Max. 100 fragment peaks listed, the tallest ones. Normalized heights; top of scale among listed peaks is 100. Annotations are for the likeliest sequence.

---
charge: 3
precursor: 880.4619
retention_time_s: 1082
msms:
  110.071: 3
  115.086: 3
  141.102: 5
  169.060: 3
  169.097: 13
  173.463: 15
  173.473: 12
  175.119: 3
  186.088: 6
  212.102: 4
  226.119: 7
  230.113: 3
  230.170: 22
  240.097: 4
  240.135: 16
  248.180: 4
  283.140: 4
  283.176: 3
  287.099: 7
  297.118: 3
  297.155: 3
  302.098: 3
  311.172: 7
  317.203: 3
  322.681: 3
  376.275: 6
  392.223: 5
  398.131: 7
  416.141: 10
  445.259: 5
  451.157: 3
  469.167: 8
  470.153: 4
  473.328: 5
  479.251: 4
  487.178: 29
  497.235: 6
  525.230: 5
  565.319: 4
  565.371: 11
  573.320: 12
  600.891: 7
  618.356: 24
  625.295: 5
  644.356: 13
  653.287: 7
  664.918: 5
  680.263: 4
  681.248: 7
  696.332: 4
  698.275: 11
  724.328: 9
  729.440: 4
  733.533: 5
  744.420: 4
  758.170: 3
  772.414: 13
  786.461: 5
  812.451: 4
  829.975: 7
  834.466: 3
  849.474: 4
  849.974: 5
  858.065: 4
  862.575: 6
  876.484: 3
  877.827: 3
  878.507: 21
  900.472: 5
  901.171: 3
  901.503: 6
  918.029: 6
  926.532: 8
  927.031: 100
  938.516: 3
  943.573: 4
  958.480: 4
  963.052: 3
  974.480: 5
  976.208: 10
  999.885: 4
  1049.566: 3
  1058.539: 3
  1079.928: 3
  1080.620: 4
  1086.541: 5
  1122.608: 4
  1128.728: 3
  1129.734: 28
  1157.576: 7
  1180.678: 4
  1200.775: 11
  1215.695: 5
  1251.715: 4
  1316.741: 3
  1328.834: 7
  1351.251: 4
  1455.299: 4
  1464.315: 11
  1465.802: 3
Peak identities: y1 +K[TMT6plex] 376.275, y2 +K[TMT6plex] 733.533, y3 +E 862.575, y6 +PAV 1129.734, y6²⁺ 565.371, y7 +A 1200.775, y7²⁺ 600.891, y9 +GA 1328.834, y9²⁺ 664.918, y10²⁺ +E 729.440, y11²⁺ +N 786.461, y12²⁺ +S 829.975, y13²⁺ +P 878.507, y14²⁺ +P 927.031, b3 +[Acetyl]-SGD 302.098, b4 +N 416.141, b5 +A 487.178, y14-H2O²⁺ 918.029, b2-H2O 169.060, b4-H2O 398.131, b5-H2O 469.167, b5-NH3 470.153, b7-H2O 698.275, int(AP-CO) 141.102, int(AP) 169.097, int(NA) 186.088, int(QT-H2O) 212.102, int(QT) 230.113, int(AAP) 240.135, int(GDN) 287.099, int(GAAP) 297.155, int(AAPA) 311.172, int(PPSNE) 525.230, intact tag 230.170
Candidate: [Acetyl]-SGDNAQTAPPSNEGAAPAVEK[TMT6plex]K[TMT6plex]
How sure: 0.99
Competing matches: n/a
Chemical formula: C106[13C]8H185N29[15N]2O40 | Calculated mass: 2638.3604 Da | Precursor mass error: +1.3 ppm | Share of listed intensity explained: 53% | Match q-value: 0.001 | Protein: PWWP domain-containing protein (CTHT_0009460, G0S0B8) | Position in protein: 2-23 | Organism: Chaetomium thermophilum | Measured neutral mass: 2638.364 Da | Stretches of unproven order: S1-D3, Q6-A8, G14-A15, P17-V19

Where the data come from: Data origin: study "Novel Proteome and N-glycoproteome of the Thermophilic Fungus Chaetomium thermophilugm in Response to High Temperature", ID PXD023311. This sample is of Thermochaetoides thermophila origin. The sample was digested using trypsin. Which instrument and fragmentation? Q Exactive Plus and HCD.